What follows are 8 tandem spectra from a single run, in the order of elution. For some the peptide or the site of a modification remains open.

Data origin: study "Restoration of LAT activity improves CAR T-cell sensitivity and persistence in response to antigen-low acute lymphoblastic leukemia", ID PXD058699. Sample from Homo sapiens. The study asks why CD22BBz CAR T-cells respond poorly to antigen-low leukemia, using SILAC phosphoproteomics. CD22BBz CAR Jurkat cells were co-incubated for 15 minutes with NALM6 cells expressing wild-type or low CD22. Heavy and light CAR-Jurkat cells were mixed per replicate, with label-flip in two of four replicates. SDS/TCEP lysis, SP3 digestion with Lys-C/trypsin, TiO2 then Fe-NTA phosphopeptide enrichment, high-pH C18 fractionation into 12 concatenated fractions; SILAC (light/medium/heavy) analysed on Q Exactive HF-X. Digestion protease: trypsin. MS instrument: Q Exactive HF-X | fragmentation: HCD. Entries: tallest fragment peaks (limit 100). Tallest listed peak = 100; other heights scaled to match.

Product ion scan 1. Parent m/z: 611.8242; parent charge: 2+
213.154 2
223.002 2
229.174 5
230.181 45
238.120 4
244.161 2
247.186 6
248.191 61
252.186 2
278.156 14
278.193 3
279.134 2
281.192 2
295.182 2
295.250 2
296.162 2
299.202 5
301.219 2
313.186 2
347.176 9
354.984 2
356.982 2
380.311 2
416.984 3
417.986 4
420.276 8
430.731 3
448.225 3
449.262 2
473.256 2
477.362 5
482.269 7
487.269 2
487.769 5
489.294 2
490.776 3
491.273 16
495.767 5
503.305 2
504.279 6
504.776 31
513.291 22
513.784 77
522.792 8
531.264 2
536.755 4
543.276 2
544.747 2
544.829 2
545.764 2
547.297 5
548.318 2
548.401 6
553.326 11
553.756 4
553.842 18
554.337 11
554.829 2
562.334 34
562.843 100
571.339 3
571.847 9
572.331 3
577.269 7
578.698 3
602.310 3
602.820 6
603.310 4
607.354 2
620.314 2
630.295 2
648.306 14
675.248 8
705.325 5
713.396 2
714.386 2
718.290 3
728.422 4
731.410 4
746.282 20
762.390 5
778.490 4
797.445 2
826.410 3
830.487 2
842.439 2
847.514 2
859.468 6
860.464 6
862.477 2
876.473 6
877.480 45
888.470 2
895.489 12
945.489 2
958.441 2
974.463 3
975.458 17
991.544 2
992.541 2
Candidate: R(+6.02)DS(+79.97)TEAPK(+4.03)PK(+4.03)
Posterior probability: 95%
Molecular formula: C41[13C]6H74[2H]8N15O20P; Observed mass: 1221.634 Da
Ions assigned: 230.181 = y2-H2O, 248.191 = y2, 278.156 = b2, 301.219 = APK(+4.03) internal, 347.176 = b3-H3PO4, 380.311 = y3, 448.225 = b4-H3PO4, 477.362 = y4, 487.769 = b9-H3PO4²⁺, 536.755 = b9²⁺, 548.401 = y5, 577.269 = b5-H3PO4, 602.820 = prec-H2O²⁺, 603.310 = prec-NH3²⁺, 648.306 = b6-H3PO4, 675.248 = b5, 718.290 = a6, 746.282 = b6, 778.490 = y7, 847.514 = y8-H3PO4, 877.480 = b8-H3PO4, 945.489 = y8, 958.441 = b8-NH3, 975.458 = b8

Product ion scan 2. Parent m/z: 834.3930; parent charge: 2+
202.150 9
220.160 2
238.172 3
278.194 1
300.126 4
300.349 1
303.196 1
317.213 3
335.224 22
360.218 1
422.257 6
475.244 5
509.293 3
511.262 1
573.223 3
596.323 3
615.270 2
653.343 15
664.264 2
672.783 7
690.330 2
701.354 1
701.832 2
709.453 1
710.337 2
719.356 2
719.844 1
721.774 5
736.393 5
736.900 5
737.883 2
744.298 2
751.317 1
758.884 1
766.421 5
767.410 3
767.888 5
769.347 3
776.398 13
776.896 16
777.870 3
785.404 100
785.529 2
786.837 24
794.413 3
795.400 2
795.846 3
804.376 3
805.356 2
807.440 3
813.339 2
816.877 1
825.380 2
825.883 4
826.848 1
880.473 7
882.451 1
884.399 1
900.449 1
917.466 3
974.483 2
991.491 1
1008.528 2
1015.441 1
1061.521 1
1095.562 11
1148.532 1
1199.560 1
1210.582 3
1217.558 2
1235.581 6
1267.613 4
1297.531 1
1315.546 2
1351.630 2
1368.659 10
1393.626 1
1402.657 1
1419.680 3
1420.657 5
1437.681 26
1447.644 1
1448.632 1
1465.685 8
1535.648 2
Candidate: K(+4.03)S(+79.97)TGDSQNLGSSSPSK(+4.03)
Posterior probability: 98%
Molecular formula: C62H99[2H]8N20O31P; Observed mass: 1666.771 Da
Ions assigned: 202.150 = b2-H3PO4, 220.160 = y2-H2O, 238.172 = y2, 300.126 = b2, 303.196 = b3-H3PO4, 317.213 = y3-H2O, 335.224 = y3, 360.218 = b4-H3PO4, 422.257 = y4, 475.244 = b5-H3PO4, 509.293 = y5, 573.223 = b5, 596.323 = y6, 653.343 = y7, 690.330 = b7-H3PO4, 710.337 = b15-H3PO4²⁺, 766.421 = y8, 785.404 = prec-H3PO4²⁺, 804.376 = b8-H3PO4, 825.380 = prec-H2O²⁺, 825.883 = prec-NH3²⁺, 880.473 = y9, 917.466 = b9-H3PO4, 974.483 = b10-H3PO4, 991.491 = y10-NH3, 1008.528 = y10, 1015.441 = b9, 1061.521 = b11-H3PO4, 1095.562 = y11, 1210.582 = y12, 1235.581 = b13-H3PO4, 1267.613 = y13, 1315.546 = b13-H2O, 1351.630 = y14-NH3, 1368.659 = y14, 1419.680 = b15-H3PO4, 1437.681 = y15-H3PO4, 1535.648 = y15

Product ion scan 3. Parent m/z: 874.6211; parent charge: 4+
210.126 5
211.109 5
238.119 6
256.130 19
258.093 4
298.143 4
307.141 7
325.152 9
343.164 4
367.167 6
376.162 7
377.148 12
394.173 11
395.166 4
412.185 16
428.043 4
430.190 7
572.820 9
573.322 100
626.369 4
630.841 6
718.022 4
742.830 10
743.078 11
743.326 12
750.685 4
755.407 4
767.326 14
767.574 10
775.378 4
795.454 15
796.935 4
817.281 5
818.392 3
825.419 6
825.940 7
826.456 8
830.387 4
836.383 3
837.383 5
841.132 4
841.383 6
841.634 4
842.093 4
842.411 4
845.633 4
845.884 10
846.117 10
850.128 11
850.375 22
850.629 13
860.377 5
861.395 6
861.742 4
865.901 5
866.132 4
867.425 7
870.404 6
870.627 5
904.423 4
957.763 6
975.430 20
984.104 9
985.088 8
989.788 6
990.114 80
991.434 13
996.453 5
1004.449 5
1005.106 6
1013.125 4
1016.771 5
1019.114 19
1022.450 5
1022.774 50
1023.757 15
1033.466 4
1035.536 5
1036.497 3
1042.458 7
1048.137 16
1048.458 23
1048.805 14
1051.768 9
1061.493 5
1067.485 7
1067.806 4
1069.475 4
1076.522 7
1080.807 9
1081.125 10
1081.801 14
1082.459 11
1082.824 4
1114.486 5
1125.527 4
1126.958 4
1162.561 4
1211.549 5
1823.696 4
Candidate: GPTSSPC(+57.02)EEEGDEGEEDR(+6.02)TS(+79.97)DLR(+6.02)DEASSVTR(+6.02)
Posterior probability: 45%
Not ruled out: GPTSSPC(+57.02)EEEGDEGEEDR(+6.02)T(+79.97)SDLR(+6.02)DEASSVTR(+6.02) [45%]
Same sequence; the site is what is uncertain.
Observed mass: 3494.455 Da
Ions assigned for the leading candidate: 238.119 = b3-H2O, 256.130 = b3, 325.152 = b4-H2O, 343.164 = b4, 412.185 = b5-H2O, 430.190 = b5, 573.322 = y10²⁺, 626.369 = y6, 630.841 = y11²⁺, 750.685 = y19³⁺, 755.407 = y7, 796.935 = y14-H3PO4²⁺, 850.128 = prec-H3PO4⁴⁺, 850.375 = prec-H3PO4⁴⁺ 13C, 850.629 = prec-H3PO4⁴⁺ 13C2, 1022.774 = y26³⁺, 1051.768 = y27³⁺, 1076.522 = y19-H3PO4²⁺, 1080.807 = y28³⁺, 1114.486 = y29³⁺, 1125.527 = y19²⁺, 1126.958 = b21-H3PO4²⁺, 1162.561 = y21-H3PO4²⁺, 1211.549 = y21²⁺

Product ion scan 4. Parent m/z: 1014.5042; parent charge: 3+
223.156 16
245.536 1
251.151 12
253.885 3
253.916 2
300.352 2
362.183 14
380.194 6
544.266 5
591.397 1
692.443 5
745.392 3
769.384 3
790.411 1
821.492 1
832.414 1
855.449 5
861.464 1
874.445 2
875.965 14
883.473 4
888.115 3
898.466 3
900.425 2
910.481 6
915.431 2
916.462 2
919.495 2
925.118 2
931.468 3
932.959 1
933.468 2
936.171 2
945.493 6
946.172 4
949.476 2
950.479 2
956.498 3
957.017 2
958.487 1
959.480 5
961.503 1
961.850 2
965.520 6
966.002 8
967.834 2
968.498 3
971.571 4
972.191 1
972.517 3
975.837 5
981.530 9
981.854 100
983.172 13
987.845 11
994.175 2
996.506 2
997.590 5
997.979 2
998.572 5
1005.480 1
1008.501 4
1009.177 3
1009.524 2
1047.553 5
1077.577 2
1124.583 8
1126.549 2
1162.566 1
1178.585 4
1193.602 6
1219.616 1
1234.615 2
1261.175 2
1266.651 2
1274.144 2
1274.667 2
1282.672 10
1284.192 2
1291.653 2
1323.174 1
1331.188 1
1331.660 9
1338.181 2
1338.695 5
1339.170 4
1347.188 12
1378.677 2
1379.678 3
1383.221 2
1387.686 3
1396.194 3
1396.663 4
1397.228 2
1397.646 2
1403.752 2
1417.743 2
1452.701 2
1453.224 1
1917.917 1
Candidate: HIEPELAGR(+6.02)DS(+79.97)PIR(+6.02)AEMPGNLQHYGR(+6.02)
Posterior probability: 90%
Molecular formula: C108[13C]18H200N41O42PS; Observed mass: 3040.491 Da
Ions assigned: 223.156 = a2, 251.151 = b2, 362.183 = b3-H2O, 380.194 = b3, 790.411 = b7, 832.414 = b14²⁺, 875.965 = y15²⁺, 883.473 = b16-H3PO4²⁺, 888.115 = y23³⁺, 910.481 = y16-H3PO4²⁺, 933.468 = y8-NH3, 950.479 = y8, 959.480 = y16²⁺, 981.854 = prec-H3PO4³⁺, 997.979 = b17²⁺, 1008.501 = prec-H2O³⁺, 1047.553 = y9, 1077.577 = y19-H3PO4²⁺, 1124.583 = b10, 1126.549 = y19²⁺, 1178.585 = y10, 1193.602 = b11-H3PO4, 1274.144 = y22-H2O²⁺, 1282.672 = y23-H3PO4²⁺, 1331.660 = y23²⁺, 1347.188 = y24-H3PO4²⁺, 1378.677 = y12, 1379.678 = y12 13C, 1387.686 = y24-NH3²⁺, 1396.194 = y24²⁺, 1403.752 = b13-H3PO4, 1452.701 = y25²⁺, 1917.917 = y16

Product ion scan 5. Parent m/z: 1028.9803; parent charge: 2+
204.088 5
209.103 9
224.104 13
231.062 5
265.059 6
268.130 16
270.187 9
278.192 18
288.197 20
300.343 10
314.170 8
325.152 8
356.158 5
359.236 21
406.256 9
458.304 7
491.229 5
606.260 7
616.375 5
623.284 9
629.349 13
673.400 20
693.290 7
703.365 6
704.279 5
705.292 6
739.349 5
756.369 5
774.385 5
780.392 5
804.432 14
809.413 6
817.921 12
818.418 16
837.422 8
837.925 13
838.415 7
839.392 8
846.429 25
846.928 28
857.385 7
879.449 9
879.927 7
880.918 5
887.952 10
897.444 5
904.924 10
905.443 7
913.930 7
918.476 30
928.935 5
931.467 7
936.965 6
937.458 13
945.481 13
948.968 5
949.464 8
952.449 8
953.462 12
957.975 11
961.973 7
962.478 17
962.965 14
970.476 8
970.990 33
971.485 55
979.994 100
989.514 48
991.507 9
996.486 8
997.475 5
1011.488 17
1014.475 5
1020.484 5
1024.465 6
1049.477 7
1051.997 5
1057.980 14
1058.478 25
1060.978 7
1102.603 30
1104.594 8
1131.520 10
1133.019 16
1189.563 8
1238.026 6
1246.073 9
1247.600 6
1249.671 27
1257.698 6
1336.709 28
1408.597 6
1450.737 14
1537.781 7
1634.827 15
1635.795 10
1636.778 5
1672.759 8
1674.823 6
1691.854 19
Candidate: S(+79.97)PTGPSNSFLANMGGTVAHK(+4.03)
Posterior probability: 98%
Molecular formula: C84H130[2H]4N25O31PS; Observed mass: 2055.946 Da
Ions assigned: 209.103 = AH internal, 265.059 = b2, 268.130 = b3-H3PO4, 270.187 = y2-H2O, 288.197 = y2, 325.152 = b4-H3PO4, 356.158 = GPSN internal, 359.236 = y3, 458.304 = y4, 616.375 = y6, 623.284 = b7-H3PO4, 673.400 = y7, 804.432 = y8, 809.413 = y16-NH3²⁺, 817.921 = y16²⁺, 818.418 = y16²⁺ 13C, 837.422 = y17-H2O²⁺, 837.925 = y17-NH3²⁺, 846.429 = y17²⁺, 846.928 = y17²⁺ 13C, 857.385 = b9-H3PO4, 887.952 = y18-H2O²⁺, 904.924 = b19-H3PO4²⁺, 918.476 = y9, 936.965 = y19-NH3²⁺, 945.481 = y19²⁺, 970.476 = b10-H3PO4, 979.994 = prec-H3PO4²⁺, 989.514 = y10, 1102.603 = y11, 1249.671 = y12, 1336.709 = y13, 1450.737 = y14, 1537.781 = y15, 1634.827 = y16, 1674.823 = y17-NH3, 1691.854 = y17

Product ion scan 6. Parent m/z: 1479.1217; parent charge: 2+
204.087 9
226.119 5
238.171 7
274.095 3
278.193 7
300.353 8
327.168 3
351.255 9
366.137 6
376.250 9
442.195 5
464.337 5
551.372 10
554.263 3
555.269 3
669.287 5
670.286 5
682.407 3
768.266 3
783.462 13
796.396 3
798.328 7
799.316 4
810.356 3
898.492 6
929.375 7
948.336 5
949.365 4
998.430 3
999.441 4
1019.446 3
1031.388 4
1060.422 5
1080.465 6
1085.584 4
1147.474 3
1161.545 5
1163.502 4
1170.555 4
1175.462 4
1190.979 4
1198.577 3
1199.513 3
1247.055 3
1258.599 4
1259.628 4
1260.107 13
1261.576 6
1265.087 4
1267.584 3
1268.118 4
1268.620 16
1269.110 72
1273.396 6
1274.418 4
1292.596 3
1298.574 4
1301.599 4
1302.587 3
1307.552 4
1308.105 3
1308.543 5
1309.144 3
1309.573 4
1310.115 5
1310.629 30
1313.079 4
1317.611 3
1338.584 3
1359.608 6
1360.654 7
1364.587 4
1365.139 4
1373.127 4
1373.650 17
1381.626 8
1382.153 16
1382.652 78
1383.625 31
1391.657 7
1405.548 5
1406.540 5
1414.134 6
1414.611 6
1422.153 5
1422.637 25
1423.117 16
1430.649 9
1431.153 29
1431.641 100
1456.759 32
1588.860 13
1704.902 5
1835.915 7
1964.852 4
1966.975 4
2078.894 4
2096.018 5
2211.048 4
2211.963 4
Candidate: S(+79.97)GTPTQDEM(+15.99)MDK(+4.03)PTSS(+79.97)SVDTMSLLSK(+4.03)
Posterior probability: 15%
Not ruled out: S(+79.97)GTPTQDEM(+15.99)MDK(+4.03)PTSSS(+79.97)VDTMSLLSK(+4.03) [15%]; S(+79.97)GT(+79.97)PTQDEM(+15.99)MDK(+4.03)PTSSSVDTMSLLSK(+4.03) [10%]; S(+79.97)GT(+79.97)PTQDEMM(+15.99)DK(+4.03)PTSSSVDTMSLLSK(+4.03) [10%]
Same sequence; the site is what is uncertain.
Observed mass: 2956.229 Da
Ions assigned for the leading candidate: 238.171 = y2, 351.255 = y3, 464.337 = y4, 551.372 = y5, 554.263 = b6-H3PO4, 669.287 = b7-H3PO4, 682.407 = y6, 783.462 = y7, 798.328 = b8-H3PO4, 898.492 = y8, 1422.637 = y13-NH3

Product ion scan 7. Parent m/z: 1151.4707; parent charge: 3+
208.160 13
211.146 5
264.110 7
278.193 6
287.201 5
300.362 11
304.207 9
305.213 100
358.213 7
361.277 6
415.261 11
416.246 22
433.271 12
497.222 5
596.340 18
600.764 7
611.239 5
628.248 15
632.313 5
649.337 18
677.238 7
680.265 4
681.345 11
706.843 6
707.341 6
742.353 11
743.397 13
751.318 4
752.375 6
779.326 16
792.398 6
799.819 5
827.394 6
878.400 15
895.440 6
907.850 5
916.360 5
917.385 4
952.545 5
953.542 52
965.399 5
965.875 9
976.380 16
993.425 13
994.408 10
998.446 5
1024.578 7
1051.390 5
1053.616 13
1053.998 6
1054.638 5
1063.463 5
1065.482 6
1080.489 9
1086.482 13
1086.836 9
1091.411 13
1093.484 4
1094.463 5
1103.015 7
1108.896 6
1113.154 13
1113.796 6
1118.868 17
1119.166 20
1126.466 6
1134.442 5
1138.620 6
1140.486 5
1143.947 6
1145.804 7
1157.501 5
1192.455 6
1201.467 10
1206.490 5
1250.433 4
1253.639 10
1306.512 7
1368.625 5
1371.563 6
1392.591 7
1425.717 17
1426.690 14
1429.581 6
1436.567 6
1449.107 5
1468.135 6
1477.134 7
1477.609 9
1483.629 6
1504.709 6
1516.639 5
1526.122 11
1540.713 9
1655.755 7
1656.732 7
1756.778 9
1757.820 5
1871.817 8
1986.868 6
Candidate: HGS(+79.97)SR(+6.02)S(+79.97)VVDM(+15.99)DLDDTDDGDDNAPLFYQPGK(+4.03)
Posterior probability: 50%
Not ruled out: HGSS(+79.97)R(+6.02)S(+79.97)VVDM(+15.99)DLDDTDDGDDNAPLFYQPGK(+4.03) [30%]; HGS(+79.97)S(+79.97)R(+6.02)SVVDM(+15.99)DLDDTDDGDDNAPLFYQPGK(+4.03) [15%]
Same sequence; the site is what is uncertain.
Observed mass: 3451.390 Da
Ions assigned for the leading candidate: 208.160 = y2, 211.146 = PL internal, 264.110 = b3-H3PO4, 287.201 = y3-H2O, 305.213 = y3, 358.213 = PLF internal, 415.261 = y4-H2O, 416.246 = y4-NH3, 433.271 = y4, 497.222 = b9-H3PO4²⁺, 596.340 = y5, 611.239 = b5, 628.248 = b11-H3PO4²⁺, 649.337 = PLFYQ internal, 677.238 = b11²⁺, 680.265 = b6-H3PO4, 743.397 = y6, 779.326 = b7-H3PO4, 799.819 = b14-H3PO4²⁺, 878.400 = b8-H3PO4, 907.850 = b16-H3PO4²⁺, 953.542 = y8, 976.380 = b8, 993.425 = b9-H3PO4, 1024.578 = y9, 1051.390 = b19-H3PO4²⁺, 1091.411 = b9, 1108.896 = b20-H3PO4²⁺, 1138.620 = y10, 1145.804 = prec-NH3³⁺, 1201.467 = b22-H3PO4²⁺, 1250.433 = b22²⁺, 1253.639 = y11, 1306.512 = b24-H3PO4²⁺, 1425.717 = y13, 1540.713 = y14, 1655.755 = y15, 1756.778 = y16, 1871.817 = y17, 1986.868 = y18

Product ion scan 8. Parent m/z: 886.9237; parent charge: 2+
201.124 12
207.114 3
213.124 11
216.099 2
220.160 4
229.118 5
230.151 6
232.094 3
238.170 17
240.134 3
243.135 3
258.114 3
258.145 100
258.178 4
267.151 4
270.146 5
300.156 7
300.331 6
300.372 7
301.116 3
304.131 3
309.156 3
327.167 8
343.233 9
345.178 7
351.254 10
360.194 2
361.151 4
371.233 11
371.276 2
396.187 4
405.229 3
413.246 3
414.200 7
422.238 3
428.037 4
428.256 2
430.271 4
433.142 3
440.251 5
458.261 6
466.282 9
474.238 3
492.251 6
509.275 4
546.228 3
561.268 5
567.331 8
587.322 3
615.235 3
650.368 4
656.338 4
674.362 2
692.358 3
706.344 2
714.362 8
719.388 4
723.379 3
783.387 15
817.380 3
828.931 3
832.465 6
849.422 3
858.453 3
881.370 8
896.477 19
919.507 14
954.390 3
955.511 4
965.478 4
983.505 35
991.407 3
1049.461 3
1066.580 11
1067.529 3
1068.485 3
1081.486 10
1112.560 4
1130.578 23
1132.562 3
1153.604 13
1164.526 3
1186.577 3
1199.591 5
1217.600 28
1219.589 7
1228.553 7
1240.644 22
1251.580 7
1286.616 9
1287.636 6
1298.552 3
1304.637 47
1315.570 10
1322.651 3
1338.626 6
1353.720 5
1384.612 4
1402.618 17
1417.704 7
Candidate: SGLLSSFSLS(+79.97)M(+15.99)TDLSK(+4.03)
Posterior probability: 99%
Molecular formula: C72H118[2H]4N17O30PS; Observed mass: 1771.833 Da
Ions assigned: 201.124 = LS internal, 220.160 = y2-H2O, 229.118 = DL internal, 230.151 = a3, 238.170 = y2, 240.134 = b3-H2O, 258.145 = b3, 343.233 = a4, 351.254 = y3, 371.233 = b4, 440.251 = b5-H2O, 458.261 = b5, 466.282 = y4, 492.251 = y9-H3PO4²⁺, 567.331 = y5, 650.368 = y6-CH4SO, 674.362 = b7-H2O, 692.358 = b7, 714.362 = y6, 783.387 = y7-H3PO4, 881.370 = y7, 896.477 = y8-H3PO4, 983.505 = y9-H3PO4, 1081.486 = y9, 1130.578 = y10-H3PO4, 1217.600 = y11-H3PO4, 1228.553 = y10, 1251.580 = y11-CH4SO, 1298.552 = y11-NH3, 1304.637 = y12-H3PO4, 1315.570 = y11, 1384.612 = y12-H2O, 1402.618 = y12, 1417.704 = y13-H3PO4